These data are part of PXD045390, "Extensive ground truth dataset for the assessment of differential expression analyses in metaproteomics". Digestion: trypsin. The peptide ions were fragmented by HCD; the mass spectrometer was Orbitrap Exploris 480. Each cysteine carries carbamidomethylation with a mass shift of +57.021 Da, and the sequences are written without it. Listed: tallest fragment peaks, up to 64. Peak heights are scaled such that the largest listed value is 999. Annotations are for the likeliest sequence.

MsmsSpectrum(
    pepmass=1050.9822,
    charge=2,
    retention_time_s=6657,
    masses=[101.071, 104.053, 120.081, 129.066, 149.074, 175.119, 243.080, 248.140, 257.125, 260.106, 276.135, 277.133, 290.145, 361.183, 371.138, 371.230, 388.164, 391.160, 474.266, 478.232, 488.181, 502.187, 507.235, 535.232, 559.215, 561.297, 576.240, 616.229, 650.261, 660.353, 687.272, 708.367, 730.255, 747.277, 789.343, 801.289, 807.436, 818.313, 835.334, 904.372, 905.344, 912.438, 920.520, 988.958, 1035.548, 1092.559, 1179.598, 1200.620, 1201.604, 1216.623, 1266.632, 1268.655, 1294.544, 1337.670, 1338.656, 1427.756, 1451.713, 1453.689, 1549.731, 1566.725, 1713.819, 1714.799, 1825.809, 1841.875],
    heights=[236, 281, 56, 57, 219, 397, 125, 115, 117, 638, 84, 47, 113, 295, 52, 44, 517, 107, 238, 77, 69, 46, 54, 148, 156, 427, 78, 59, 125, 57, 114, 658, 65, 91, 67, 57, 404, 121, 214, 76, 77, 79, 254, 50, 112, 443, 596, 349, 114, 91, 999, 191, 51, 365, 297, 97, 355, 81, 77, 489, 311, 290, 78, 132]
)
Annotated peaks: 101.071: imm. Q | 104.053: imm. M | 120.081: imm. F | 175.119: y1 | 243.080: b2-NH3 | 248.140: QF-CO internal | 257.125: QQ internal | 260.106: b2 | 276.135: QF internal | 290.145: y2 | 361.183: y3 | 371.138: b3-NH3 | 388.164: b3 | 391.160: QFD internal | 474.266: y4 | 507.235: a4 | 535.232: b4 | 561.297: y5 | 650.261: b5 | 708.367: y6 | 747.277: b6-NH3 | 807.436: y7 | 818.313: b7-NH3 | 835.334: b7 | 905.344: b8-NH3 | 912.438: y17-H2O^2+ | 920.520: y8 | 1035.548: y9 | 1092.559: y10 | 1179.598: y11 | 1266.632: y12 | 1294.544: b12 | 1337.670: y13 | 1451.713: y14 | 1566.725: y15 | 1713.819: y16 | 1841.875: y17
Best hit: MQQFDNASSGDIVFSLADR (secure, 99%)
Molecular formula: C89H137N25O32S | Calculated mass: 2099.9582 Da | Error: -4.0 ppm | Matched intensity: 77%